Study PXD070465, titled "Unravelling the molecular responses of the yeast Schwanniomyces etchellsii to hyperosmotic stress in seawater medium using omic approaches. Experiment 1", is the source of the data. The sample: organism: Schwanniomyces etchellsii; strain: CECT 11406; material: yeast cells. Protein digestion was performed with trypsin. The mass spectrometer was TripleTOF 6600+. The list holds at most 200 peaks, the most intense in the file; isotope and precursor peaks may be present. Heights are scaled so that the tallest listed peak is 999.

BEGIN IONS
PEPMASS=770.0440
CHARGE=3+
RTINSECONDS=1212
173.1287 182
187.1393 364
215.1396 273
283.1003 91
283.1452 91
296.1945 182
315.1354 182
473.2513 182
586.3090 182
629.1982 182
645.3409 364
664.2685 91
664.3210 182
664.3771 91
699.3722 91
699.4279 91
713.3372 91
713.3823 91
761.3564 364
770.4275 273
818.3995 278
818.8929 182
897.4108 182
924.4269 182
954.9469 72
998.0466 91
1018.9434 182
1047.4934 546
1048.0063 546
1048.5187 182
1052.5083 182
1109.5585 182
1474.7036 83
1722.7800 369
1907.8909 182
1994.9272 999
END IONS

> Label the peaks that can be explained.
215.14: b2
296.19: b3-18
586.31: b6
664.32: y5
761.36: y6
818.40: y13^2+
897.41: y15^2+
924.43: y7
1047.49: y18^2+
1052.51: y8
1109.56: b11-18
1722.78: y14
1907.89: y16
1994.93: y17

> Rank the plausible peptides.
LTVSNASPEDLEKYPC(cam)PPYK, 99%

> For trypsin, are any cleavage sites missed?
The count is 1, after K13.

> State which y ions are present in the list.
y5, y6, y7, y8, y13, y14, y15, y16, y17 and y18.

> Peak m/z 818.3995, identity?
The peak at m/z 818.3995 is the ion y13^2+, which here means the last 13 residues (PEDLEKYPCPPYK), charge 2+.